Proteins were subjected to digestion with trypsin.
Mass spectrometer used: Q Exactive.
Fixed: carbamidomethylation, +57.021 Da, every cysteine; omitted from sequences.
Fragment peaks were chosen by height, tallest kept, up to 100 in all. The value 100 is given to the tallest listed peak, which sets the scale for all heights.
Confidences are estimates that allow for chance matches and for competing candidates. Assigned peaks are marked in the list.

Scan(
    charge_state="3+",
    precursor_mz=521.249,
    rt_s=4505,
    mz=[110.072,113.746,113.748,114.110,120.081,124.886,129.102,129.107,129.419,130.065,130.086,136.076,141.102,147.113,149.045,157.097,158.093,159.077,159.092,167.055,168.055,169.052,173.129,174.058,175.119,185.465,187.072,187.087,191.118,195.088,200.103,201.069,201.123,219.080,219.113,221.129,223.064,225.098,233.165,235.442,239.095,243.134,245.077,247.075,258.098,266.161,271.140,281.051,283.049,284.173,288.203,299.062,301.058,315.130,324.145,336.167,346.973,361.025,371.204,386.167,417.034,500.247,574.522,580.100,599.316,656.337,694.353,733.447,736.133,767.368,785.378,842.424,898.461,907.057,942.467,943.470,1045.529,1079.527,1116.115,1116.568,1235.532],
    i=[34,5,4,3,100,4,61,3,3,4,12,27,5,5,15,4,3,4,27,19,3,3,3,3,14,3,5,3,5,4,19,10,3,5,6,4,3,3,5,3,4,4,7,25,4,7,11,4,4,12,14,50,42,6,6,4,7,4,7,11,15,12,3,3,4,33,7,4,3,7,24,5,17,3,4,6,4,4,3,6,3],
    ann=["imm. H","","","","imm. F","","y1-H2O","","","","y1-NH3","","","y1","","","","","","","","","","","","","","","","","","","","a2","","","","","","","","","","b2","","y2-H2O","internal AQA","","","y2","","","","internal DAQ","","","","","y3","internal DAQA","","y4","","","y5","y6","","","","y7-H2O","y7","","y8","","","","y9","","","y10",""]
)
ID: MDAQAFLEGVESHK (confidence 0.99)
PTMs: none | Elemental formula: C67H104N18O23S | Monoisotopic mass: 1560.7242 Da | Cleavages seen: 11 of 13 | Measured neutral mass: 1560.725 Da | Order not shown by the fragments: M1-D2, A3-Q4